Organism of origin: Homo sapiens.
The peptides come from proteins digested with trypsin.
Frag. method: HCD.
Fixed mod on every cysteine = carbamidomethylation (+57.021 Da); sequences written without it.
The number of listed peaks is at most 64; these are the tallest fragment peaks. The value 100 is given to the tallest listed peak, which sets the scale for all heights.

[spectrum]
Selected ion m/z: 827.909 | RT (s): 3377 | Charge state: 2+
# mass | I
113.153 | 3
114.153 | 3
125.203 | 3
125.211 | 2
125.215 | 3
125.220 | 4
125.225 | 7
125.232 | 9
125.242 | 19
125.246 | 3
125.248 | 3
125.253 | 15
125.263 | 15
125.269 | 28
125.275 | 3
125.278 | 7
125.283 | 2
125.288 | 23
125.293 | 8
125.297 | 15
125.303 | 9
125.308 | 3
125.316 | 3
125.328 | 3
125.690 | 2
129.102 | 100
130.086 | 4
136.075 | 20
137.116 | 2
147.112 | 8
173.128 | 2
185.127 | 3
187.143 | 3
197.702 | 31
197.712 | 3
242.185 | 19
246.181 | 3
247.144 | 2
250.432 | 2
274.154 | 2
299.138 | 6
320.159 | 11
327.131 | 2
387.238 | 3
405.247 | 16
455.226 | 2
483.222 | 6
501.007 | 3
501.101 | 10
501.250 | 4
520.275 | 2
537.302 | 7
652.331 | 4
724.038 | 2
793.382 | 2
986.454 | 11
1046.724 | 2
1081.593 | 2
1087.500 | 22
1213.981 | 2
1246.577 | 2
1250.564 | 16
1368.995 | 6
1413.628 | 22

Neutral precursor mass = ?
1653.803 Da, calculated as (m/z − 1.00728) × 2.

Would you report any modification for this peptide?
Negative.

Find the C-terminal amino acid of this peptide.
Residue: lysine (K).

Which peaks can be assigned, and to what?
| m/z | ion |
|---|---|
| 129.102 | y_1-H2O |
| 130.086 | y_1-NH3 |
| 136.075 | imm Y |
| 147.112 | y_1 |
| 242.185 | b_2 |
| 246.181 | y_2 |
| 387.238 | b_3-H2O |
| 405.247 | b_3 |
| 455.226 | int. KYY |
| 520.275 | y_4-NH3 |
| 537.302 | y_4 |
| 652.331 | y_5 |
| 986.454 | y_8 |
| 1087.500 | y_9 |
| 1246.577 | b_10 |
| 1250.564 | y_10 |
| 1413.628 | y_11 |

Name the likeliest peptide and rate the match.
LKYYTGNYDQYVK
Match confidence: 0.99

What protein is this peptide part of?
ATP-binding cassette sub-family F member 2 (ABCF2, Q9UG63), residues 303 to 315.

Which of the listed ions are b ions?
b2, b3 and b10.

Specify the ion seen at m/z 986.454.
The identity of the m/z 986.454 peak is y_8: the last 8 residues (GNYDQYVK), charge 1+.